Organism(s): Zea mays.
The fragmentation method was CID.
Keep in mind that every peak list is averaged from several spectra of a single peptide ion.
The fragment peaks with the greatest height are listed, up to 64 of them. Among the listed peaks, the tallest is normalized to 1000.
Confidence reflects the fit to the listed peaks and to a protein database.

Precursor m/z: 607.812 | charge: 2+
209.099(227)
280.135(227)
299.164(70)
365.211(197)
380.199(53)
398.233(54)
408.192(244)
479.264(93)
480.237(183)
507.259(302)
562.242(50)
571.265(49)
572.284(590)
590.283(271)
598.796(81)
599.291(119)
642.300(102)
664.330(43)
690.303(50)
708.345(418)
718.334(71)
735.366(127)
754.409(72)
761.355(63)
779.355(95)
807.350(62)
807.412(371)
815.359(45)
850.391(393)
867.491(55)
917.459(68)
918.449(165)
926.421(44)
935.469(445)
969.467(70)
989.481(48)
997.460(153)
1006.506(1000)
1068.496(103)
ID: AHAQVVEDFAK, 0.99
Modified residues: none; Elemental formula: C54H83N15O17; Theoretical neutral mass: 1213.6091 Da; Backbone bonds with an ion: 9 of 10; Residues the ladder does not order: V6-E7
Annotation: y3 = 365.211 | y4 = 480.237 | y6 = 708.345 | y7 = 807.412 | y8 = 935.469 | y9 = 1006.506 | y10(2+) = 572.284 | b2 = 209.099 | b3 = 280.135 | b4 = 408.192 | b5 = 507.259 | b7 = 735.366 | b8 = 850.391 | b9 = 997.460 | b10 = 1068.496 | y8-H2O = 917.459 | y8-NH3 = 918.449 | y9-NH3 = 989.481 | b7-NH3 = 718.334 | a4 = 380.199 | a5 = 479.264 | a9 = 969.467 | p-H2O(2+) = 598.796 | p-NH3(2+) = 599.291 | internal AQV = 299.164 | internal AQVV = 398.233